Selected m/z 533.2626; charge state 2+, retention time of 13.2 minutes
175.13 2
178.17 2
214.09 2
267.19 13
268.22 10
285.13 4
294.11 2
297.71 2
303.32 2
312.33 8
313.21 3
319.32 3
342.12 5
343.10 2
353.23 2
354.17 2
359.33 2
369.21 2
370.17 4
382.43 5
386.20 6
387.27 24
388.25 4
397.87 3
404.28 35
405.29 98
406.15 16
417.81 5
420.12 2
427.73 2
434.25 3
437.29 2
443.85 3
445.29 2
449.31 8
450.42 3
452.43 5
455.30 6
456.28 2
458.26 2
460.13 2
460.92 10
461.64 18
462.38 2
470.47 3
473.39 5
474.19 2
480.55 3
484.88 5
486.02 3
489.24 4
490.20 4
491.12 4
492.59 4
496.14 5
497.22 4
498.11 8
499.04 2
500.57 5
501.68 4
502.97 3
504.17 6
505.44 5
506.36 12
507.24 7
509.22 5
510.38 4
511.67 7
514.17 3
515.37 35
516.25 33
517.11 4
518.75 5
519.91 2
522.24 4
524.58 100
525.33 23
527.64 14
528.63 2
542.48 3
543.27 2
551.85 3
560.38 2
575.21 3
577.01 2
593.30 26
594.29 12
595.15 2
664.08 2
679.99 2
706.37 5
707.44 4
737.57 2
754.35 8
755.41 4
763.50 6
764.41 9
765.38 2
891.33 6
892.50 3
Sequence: SGSAGLSGHHR (0.99)
Modified residues: none | Error: -0.5 ppm | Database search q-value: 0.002 | From protein: Spastin (Spast, Q9QYY8) | Protein positions: 253-263 | Measured neutral mass: 1064.511 Da | Order taken from the database: S1-G2, S3-A4
Ions assigned: 175.13 y1+, 214.09 b3-H2O+, 285.13 b4-H2O+, 312.33 y2+, 342.12 b5-H2O+, 449.31 y3+, 450.42 y3+ isotope, 455.30 b6-H2O+, 456.28 b6-H2O+ isotope, 461.64 y9++, 473.39 b6+, 474.19 b6+ isotope, 506.36 y4+, 524.58 prec-H2O++, 560.38 b7+, 593.30 y5+, 594.29 y5+ isotope, 706.37 y6+, 754.35 b9+, 755.41 b9+ isotope, 763.50 y7+

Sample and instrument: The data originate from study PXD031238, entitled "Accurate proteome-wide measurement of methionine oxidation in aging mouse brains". Source species: Mus musculus. Experimental condition: strain: C57BL/6; material: brain cortex. Proteolysis: trypsin. Acquisition details: instrument Orbitrap Fusion Lumos, fragmentation CID. Expect fragment mass errors of up to 0.5 m/z.